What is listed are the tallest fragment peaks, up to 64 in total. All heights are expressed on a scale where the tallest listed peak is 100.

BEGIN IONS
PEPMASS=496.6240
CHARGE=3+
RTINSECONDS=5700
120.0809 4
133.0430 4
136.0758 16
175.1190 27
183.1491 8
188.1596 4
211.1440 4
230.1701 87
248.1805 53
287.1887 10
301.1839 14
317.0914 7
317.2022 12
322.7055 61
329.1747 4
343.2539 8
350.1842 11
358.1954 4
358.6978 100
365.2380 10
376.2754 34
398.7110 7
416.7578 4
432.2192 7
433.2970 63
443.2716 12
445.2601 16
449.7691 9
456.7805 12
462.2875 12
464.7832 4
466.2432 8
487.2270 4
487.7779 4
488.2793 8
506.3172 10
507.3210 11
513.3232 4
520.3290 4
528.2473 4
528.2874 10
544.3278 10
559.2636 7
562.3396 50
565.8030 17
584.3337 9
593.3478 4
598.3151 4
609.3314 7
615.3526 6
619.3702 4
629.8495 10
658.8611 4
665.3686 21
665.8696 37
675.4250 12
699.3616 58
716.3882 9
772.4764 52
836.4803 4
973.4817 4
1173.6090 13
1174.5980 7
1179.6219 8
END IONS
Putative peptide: (+229.16)-SQRDPLEGK(+229.16)
Confidence: 0.99
Calculated monoisotopic mass: 1486.8509 Da; Mass error: -0.5 ppm; Explained intensity: 54%; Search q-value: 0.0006; Organism: Homo sapiens; Observed mass: 1486.850 Da; Order not fixed by the main ion series: none
Peak identities: 376.2754 = y1 +K(+229.16); 433.2970 = y2 +G; 562.3396 = y3 +E; 675.4250 = y4 +L; 772.4764 = y5 +P; 317.2022 = b1 +(+229.16)-S; 445.2601 = b2 +Q; 301.1839 = b3^2 +R; 716.3882 = b4 +D; 358.6978 = b4^2; 528.2874 = b7^2 +PLE; 544.3278 = y3-18; 584.3337 = b3-17; 699.3616 = b4-17; 350.1842 = b4-17^2; 398.7110 = b5-17^2; 183.1491 = PL-28 internal; 211.1440 = PL internal; 230.1701 = cleaved tag

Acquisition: The sample was prepared from Homo sapiens. Digest: trypsin. Instrument: Q Exactive, HCD.